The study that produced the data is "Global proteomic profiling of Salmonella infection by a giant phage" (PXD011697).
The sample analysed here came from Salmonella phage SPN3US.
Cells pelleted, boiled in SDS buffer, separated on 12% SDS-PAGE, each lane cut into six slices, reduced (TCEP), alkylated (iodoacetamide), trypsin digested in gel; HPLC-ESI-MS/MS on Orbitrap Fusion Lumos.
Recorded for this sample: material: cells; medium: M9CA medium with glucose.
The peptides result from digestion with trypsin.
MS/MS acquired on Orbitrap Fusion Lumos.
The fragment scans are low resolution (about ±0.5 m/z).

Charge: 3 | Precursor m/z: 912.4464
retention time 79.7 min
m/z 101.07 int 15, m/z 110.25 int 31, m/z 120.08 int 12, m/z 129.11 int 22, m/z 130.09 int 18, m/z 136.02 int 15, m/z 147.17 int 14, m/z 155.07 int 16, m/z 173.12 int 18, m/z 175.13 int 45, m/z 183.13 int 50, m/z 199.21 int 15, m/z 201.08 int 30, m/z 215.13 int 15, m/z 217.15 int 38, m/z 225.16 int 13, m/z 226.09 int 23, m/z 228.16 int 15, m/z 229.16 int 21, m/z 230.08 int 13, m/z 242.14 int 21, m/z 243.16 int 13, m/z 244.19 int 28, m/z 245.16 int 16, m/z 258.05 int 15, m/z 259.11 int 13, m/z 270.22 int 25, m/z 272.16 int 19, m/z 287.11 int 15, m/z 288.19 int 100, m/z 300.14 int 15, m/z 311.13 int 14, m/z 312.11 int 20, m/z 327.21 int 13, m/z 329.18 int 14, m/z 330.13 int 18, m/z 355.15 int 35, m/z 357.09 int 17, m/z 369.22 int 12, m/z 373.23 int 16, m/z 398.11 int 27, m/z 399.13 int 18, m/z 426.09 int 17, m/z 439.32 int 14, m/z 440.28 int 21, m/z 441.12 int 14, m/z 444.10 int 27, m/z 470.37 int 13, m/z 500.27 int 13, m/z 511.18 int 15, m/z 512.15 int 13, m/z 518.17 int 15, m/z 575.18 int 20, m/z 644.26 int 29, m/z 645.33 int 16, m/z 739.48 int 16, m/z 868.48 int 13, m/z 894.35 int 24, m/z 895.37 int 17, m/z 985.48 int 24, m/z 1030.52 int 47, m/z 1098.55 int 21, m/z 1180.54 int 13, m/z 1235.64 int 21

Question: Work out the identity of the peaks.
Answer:
ion	m/z
imm. H	110.25
imm. Y	136.02
a2	173.12
y1	175.13
b2-H2O	183.13
b2	201.08
y2	288.19
b3-H2O	312.11
b3	330.13
b4-H2O	426.09
b4	444.10
b5	575.18
y5	644.26
y5 13C	645.33
y8	985.48
y17++	1030.52
y9	1098.55
y10	1235.64

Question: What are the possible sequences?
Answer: [Acetyl]-ASENMTPQEYIGHHLNNLQLDLR (99%)

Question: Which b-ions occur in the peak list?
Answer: b2, b3, b4 and b5.

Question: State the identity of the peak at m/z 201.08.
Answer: It is b2 at m/z 201.08: the first 2 residues (AS), charge 1+.

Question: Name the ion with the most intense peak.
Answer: m/z 288.19 is assigned as y2, that is, the last 2 residues (LR), charge 1+.